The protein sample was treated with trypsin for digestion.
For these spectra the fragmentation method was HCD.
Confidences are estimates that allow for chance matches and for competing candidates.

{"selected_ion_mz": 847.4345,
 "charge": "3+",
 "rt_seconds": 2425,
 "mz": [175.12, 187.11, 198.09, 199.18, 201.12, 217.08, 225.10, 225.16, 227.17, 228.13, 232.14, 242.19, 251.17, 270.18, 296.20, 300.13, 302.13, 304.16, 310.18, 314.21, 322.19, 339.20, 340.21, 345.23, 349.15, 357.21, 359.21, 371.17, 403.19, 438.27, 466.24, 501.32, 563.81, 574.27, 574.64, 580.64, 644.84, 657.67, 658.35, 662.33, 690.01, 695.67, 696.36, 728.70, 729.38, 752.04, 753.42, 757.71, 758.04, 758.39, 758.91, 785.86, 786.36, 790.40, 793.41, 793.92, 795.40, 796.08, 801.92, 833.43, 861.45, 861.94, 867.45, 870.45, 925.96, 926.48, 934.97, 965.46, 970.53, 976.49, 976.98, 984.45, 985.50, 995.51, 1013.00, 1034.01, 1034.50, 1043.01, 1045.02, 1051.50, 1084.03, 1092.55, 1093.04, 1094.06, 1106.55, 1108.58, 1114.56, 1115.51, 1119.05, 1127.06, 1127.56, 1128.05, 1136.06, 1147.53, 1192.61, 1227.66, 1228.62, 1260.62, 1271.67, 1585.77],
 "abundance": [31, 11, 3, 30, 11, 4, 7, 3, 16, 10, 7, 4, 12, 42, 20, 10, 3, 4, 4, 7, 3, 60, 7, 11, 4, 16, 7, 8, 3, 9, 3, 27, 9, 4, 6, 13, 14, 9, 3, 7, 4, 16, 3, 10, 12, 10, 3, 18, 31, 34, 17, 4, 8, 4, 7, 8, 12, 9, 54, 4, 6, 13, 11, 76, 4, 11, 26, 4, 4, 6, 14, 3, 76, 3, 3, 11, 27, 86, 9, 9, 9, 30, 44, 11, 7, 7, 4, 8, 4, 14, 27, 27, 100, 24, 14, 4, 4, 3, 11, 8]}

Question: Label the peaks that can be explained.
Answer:
175.12 → y(1)
187.11 → internal-SV
201.12 → internal-IS
217.08 → internal-DT
225.10 → internal-HS
228.13 → internal-NI
232.14 → y(2)
242.19 → a(2)
251.17 → y(4)^2+
270.18 → b(2)
300.13 → internal-QNG
302.13 → internal-SVD
339.20 → b(3)-H2O
345.23 → y(3)
357.21 → b(3)
403.19 → internal-SVDT
438.27 → b(4)-H2O
501.32 → y(4)
644.84 → y(11)^2+
728.70 → y(19)^3+
757.71 → y(20)^3+
758.04 → y(20)^3+ isotope
793.41 → y(14)-NH3^2+
793.92 → y(14)-NH3^2+ isotope
801.92 → y(14)^2+
861.45 → y(15)-H2O^2+
861.94 → y(15)-NH3^2+
867.45 → y(8)-NH3
870.45 → y(15)^2+
925.96 → y(16)-H2O^2+
934.97 → y(16)^2+
976.49 → y(17)-H2O^2+
976.98 → y(17)-NH3^2+
985.50 → y(17)^2+
995.51 → y(9)-NH3
1034.01 → y(18)-H2O^2+
1034.50 → y(18)-NH3^2+
1043.01 → y(18)^2+
1084.03 → y(19)-NH3^2+
1092.55 → y(19)^2+
1093.04 → y(19)^2+ isotope
1108.58 → y(10)-NH3
1127.06 → y(20)-H2O^2+
1127.56 → y(20)-H2O^2+ isotope
1136.06 → y(20)^2+
1192.61 → y(21)^2+
1271.67 → y(11)-NH3

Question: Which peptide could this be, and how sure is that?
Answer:
1. (carb)-LISVDTEHSNIYLQNGPDRIGR (0.99)